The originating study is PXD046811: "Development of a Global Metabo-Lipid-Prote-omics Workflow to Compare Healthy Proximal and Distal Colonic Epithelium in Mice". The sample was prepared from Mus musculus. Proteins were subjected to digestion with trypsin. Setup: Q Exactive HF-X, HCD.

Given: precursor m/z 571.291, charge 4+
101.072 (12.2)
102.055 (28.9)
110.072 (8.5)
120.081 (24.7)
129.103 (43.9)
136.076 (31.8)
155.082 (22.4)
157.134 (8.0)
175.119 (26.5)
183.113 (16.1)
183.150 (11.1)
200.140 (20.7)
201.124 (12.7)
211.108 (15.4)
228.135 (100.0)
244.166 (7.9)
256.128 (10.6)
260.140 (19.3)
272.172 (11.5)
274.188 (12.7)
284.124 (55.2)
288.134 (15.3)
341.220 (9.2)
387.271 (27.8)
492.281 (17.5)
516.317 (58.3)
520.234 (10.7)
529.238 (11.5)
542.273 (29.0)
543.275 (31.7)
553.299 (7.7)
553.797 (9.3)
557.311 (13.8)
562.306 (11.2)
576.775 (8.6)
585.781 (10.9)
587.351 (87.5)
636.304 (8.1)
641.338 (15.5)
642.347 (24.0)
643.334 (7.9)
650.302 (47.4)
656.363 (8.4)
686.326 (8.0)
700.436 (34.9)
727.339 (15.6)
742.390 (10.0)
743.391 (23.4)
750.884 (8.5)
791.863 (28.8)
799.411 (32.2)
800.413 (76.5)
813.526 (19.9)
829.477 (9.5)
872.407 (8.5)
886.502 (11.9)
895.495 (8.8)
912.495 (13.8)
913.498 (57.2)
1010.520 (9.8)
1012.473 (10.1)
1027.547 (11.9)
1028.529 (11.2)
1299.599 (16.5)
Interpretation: TWKGSDHSASLEPGELAELVR
How sure: 99%
PTMs: none | Molecular formula: C99H156N28O34 | Calculated mass: 2281.1339 Da | Share of listed intensity explained: 42% | Bonds covered: 12 of 20 | Protein: N-acetylneuraminate-9-phosphate synthase (Nans, Q99J77)
Assignments: y5 (587.351), y4 (516.317), int EPG (284.124), b12^2 (650.302), y6 (700.436), b5-H2O (542.273), E immonium (102.055), b15^2 (791.863), y3 (387.271), y1 (175.119), a2 (260.140), y9^2 (492.281), b12 (1299.599), b14^2 (727.339), b2 (288.134), y2 (274.188), y8 (886.502), b10^2 (529.238), b11^2 (585.781), b10-H2O^2 (520.234), y7 (829.477), b11-H2O^2 (576.775), H immonium (110.072)
Likely interfering peptide: LNLGTVGFYR, charge 2, m/z 570.31; its peaks: b2 (228.135), b3 (341.220), y5 (641.338), y6 (742.390), y7 (799.411), y8 (912.495)